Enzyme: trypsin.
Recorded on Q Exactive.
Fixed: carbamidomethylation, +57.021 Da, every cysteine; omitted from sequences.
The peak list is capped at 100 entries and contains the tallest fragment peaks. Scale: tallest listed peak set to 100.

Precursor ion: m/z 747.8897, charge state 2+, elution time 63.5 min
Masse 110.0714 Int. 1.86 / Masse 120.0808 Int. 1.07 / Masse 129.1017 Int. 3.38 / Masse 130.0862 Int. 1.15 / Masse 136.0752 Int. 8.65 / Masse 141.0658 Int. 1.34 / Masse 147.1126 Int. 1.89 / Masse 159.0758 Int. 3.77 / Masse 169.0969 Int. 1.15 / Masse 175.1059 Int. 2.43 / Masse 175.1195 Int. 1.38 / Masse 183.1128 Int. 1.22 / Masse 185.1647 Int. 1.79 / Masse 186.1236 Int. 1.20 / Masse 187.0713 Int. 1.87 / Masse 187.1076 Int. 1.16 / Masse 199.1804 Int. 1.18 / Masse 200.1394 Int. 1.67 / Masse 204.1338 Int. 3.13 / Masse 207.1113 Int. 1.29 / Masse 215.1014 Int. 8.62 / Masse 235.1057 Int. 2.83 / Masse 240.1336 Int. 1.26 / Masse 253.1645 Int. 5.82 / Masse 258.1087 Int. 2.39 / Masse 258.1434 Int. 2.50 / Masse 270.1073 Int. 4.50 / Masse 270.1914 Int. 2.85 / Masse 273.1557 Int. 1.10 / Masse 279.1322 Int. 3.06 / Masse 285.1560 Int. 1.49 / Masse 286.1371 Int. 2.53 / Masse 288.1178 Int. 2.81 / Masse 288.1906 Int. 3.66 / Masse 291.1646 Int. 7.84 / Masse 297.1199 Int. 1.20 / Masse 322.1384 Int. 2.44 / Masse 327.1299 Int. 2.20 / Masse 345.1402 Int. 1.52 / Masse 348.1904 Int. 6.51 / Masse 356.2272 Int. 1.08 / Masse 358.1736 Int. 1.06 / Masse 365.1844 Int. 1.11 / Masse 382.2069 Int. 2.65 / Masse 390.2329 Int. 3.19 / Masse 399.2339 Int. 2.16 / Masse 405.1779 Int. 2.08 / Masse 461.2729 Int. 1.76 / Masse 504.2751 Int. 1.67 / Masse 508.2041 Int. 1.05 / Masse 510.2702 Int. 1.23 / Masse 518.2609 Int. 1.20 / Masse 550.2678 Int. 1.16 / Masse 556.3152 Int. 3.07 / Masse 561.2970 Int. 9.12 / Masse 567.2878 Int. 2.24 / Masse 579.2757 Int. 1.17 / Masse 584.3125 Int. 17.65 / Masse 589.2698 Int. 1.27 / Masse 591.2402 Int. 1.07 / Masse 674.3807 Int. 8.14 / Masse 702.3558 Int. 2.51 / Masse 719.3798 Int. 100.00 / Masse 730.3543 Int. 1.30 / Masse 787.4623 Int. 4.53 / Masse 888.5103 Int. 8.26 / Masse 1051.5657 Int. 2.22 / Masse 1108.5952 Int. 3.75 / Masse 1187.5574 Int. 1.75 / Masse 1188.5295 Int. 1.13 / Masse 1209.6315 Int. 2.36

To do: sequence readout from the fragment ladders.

Converting the precursor at m/z 747.8897 (2+) to neutral mass gives 1493.765 Da.

The y-ion series, read from the C-terminus, with a start of 19.018 (water plus a proton):
y1 147.1126: +128.0948 = K
y2 204.1338: +57.0212 = G
y3 291.1646: +87.0308 = S
y4 390.2329: +99.0683 = V
y5 504.2751: +114.0422 = N
y6 561.2970: +57.0219 = G
y7 674.3807: +113.0837 = L/I
y8 787.4623: +113.0816 = L/I
y9 888.5103: +101.0480 = T
y10 1051.5657: +163.0554 = Y
y11 1108.5952: +57.0295 = G
y12 1209.6315: +101.0363 = T
Whole peptide (MH+) minus the last y ion: 285.14 = a mass that would fit E + R, or V + W

b series, read from the N-terminus, beginning at a proton (1.007):
b2 215.1014: +214.0941 = a mass that would fit D + V
b3 286.1371: +71.0357 = A

Sequence with mass gaps: [gap 214.0941]ATGYTLLGNVSGK. Mass does not tell L from I, so L stands for either.

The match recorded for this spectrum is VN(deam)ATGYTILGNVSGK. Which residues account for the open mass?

214.0941: VN(deam), 214.095 by calculation
Calculated mass 1493.773 Da; observed 1493.765 Da.

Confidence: almost certain
What each peak is:
- y6, 561.2970
- immonium Y, 136.0752
- b2, 215.1014
- y9, 888.5103
- y7, 674.3807
- y3, 291.1646
- y8, 787.4623
- internal-N(deam)AT-H2O, 270.1073
- y11, 1108.5952
- y1-H2O, 129.1017
- y4, 390.2329
- y2, 204.1338
- internal-N(deam)AT, 288.1178
- b3, 286.1371
- a3, 258.1434
- internal-TGY, 322.1384
- y12, 1209.6315
- y10, 1051.5657
- y1, 147.1126
- y5, 504.2751
- internal-N(deam)ATG, 345.1402
- internal-LGN, 285.1560
- y2-H2O, 186.1236
- a2, 187.1076
- y1-NH3, 130.0862
- y3-H2O, 273.1557